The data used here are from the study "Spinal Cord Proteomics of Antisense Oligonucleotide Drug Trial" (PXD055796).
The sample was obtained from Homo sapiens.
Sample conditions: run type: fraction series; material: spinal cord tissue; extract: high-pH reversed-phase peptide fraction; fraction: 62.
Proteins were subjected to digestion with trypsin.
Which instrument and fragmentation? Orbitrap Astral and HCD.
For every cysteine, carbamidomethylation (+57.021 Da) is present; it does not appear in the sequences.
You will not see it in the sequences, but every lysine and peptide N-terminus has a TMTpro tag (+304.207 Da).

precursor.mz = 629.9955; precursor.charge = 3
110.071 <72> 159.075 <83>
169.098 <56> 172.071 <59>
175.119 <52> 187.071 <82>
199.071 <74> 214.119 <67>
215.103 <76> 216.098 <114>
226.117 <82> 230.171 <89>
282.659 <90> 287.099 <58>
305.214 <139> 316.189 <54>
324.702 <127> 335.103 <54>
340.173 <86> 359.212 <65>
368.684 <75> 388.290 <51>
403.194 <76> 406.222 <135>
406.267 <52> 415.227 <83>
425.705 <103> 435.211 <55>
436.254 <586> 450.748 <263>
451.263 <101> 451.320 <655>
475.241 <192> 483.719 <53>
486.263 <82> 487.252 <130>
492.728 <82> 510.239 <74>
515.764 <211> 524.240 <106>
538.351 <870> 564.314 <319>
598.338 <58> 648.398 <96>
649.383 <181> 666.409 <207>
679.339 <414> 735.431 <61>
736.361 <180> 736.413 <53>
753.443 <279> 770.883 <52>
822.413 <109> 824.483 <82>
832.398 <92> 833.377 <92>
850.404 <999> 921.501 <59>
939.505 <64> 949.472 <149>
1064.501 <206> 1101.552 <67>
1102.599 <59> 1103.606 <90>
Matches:
  MQDGNVDASQSK, secure, 99%
Molecular formula: C65[13C]14H132N18[15N]4O28S; Theoretical neutral mass: 1886.9653 Da; Intensity explained: 68%; Backbone bonds with an ion: 11 of 11; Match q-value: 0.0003; Observed mass: 1886.965 Da; Order not shown by the fragments: none
Fragment annotation: y(1) (451.320); y(2) (538.351); y(3) (666.409); y(4) (753.443); y(5) (824.483); y(6) (939.505); b(1) (436.254); b(2) (564.314); b(3) (679.339); b(4) (736.361); b(5) (850.404); b(6) (949.472); b(7) (1064.501); y(3)-H2O (648.398); y(3)-NH3 (649.383); y(3)-H2O^2+ (324.702); y(4)-H2O (735.431); y(4)-NH3 (736.413); y(6)-H2O (921.501); b(5)-H2O (832.398); b(5)-NH3 (833.377); a(5) (822.413); int AS (159.075); int GN (172.071); int DA (187.071); int NV (214.119); int VD (215.103); int SQ (216.098); int DGN (287.099); whole tag (305.214)